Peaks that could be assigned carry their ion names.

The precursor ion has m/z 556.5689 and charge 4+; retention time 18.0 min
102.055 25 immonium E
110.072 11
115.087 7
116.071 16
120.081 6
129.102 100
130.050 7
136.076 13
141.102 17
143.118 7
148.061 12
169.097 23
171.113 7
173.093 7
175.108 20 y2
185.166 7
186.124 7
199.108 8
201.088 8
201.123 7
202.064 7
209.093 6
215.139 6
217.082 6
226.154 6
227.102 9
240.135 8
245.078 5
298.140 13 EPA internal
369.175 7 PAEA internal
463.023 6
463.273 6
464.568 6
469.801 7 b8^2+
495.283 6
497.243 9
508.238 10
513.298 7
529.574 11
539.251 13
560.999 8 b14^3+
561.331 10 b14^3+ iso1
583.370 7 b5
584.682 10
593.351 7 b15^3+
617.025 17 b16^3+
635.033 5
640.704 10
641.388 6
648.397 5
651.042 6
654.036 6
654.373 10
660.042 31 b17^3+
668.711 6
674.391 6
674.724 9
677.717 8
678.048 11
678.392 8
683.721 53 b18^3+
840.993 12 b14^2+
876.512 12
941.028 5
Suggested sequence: RANLKQVKKEVKEEPAEAVG - 90%
Mass error: +3.7 ppm; Matched intensity: 29%; Protein match: Troponin I (B9VJM2); Protein positions: 133-152

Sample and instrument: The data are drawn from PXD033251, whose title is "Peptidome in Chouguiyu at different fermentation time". This one is from Siniperca chuatsi. Conditions of this sample: material: fermented fish (Chouguiyu); treatment: spontaneous fermentation; time: 8 days fermentation; extract: peptide extract (0.01 M HCl, ethanol deproteinised). Digestion protocol: none (no protease). Which instrument and fragmentation? Q Exactive HF and HCD.